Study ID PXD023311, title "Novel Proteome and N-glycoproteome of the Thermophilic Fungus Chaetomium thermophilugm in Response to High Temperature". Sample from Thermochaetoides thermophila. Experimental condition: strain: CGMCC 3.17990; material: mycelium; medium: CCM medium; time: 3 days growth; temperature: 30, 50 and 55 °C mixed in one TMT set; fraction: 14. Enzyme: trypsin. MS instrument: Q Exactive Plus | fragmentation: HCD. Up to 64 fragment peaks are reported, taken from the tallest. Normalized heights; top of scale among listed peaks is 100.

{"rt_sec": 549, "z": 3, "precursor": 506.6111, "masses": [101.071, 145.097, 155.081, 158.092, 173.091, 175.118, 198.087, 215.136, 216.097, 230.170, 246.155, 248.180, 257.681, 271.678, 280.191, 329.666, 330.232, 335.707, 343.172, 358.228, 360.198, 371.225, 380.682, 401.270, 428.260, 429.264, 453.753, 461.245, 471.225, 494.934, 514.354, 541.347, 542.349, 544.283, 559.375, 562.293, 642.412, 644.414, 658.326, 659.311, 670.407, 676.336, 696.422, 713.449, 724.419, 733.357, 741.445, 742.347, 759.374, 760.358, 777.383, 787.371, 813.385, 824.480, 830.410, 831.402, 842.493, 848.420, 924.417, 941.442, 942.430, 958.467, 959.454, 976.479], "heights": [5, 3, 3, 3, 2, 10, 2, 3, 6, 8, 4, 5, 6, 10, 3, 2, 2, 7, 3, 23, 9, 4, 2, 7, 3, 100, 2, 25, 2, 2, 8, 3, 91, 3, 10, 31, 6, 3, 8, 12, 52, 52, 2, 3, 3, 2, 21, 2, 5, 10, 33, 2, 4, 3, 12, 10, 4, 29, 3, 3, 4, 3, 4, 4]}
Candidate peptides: {"[TMT6plex]-QALQATNTTNAR": "confident"}
Elemental formula: C59[13C]4H109N20[15N]O22 | Theoretical neutral mass: 1516.8161 Da | Mass error: -3.0 ppm | Matched intensity: 87% | Backbone bonds with an ion: 11 of 11 | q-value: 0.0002 | From protein: Mitochondrial import inner membrane translocase subunit (CTHT_0023740, G0S516) | Residues: 13-24 | Stretches of unproven order: none
Peaks accounted for: 175.118 y_1; 246.155 y_2; 360.198 y_3; 461.245 y_4; 562.293 y_5; 676.336 y_6; 777.383 y_7; 848.420 y_8; 976.479 y_9; 358.228 b_1; 429.264 b_2; 542.349 b_3; 670.407 b_4; 741.445 b_5; 842.493 b_6; 158.092 y_1-NH3; 343.172 y_3-NH3; 544.283 y_5-H2O; 658.326 y_6-H2O; 659.311 y_6-NH3; 329.666 y_6-H2O++; 759.374 y_7-H2O; 760.358 y_7-NH3; 380.682 y_7-NH3++; 830.410 y_8-H2O; 958.467 y_9-H2O; 959.454 y_9-NH3; 724.419 b_5-NH3; 824.480 b_6-H2O; 330.232 a_1; 401.270 a_2; 514.354 a_3; 642.412 a_4; 713.449 a_5; 145.097 int(AT-CO); 155.081 int(AT-H2O); 173.091 int(AT); 198.087 int(TN-H2O); 216.097 int(TN); 101.071 imm. Q; 230.170 intact tag